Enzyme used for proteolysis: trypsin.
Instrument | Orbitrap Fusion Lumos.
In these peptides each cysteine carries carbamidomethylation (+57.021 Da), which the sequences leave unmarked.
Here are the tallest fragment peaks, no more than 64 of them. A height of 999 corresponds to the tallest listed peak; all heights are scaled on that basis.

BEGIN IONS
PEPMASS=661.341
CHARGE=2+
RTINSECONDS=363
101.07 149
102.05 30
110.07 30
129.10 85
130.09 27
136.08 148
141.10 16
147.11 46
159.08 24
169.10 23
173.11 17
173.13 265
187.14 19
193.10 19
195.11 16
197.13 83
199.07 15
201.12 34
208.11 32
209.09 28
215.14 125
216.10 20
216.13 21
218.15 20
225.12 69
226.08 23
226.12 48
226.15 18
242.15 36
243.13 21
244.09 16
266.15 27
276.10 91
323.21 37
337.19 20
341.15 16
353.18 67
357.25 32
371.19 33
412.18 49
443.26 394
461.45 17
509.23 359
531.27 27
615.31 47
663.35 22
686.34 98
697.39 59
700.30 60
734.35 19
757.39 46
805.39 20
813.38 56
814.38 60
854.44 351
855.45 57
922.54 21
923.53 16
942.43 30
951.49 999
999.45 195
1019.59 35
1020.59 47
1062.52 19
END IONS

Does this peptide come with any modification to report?
No.

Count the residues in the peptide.
Length: 13 residues.

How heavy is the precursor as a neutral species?
1320.667 Da [(m/z − 1.00728) × 2].

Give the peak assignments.
y1 +K 147.11, y2 +A 218.15, y4 +PQ 443.26, y6 +GD 615.31, y7 +A 686.34, y8 +A 757.39, y9 +P 854.44, y10 +P 951.49, b2 +EL 243.13, b3 +Q 371.19, y1-H2O 129.10, y1-NH3 130.09, y2-NH3 201.12, y11-NH3 1062.52, y11-H2O²⁺ 531.27, b2-H2O 225.12, b3-H2O 353.18, a1 102.05, a2 215.14, internal-PA-CO 141.10, internal-PA 169.10, internal-PP 195.11, internal-QP 226.12, internal-LQ 242.15, internal-AGD 244.09, internal-PPA 266.15, internal-PPAA 337.19, internal-DPQ 341.15, internal-DPQA 412.18, internal-PPAAGD 509.23, imm(Q) 101.07

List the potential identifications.
- ELQPPAAGDPQAK [confident, 99%]

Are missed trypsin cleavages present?
It has none.

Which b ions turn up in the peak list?
b2 and b3.

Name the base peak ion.
What appears at m/z 951.49 is y10, namely the last 10 residues (PPAAGDPQAK), charge 1+.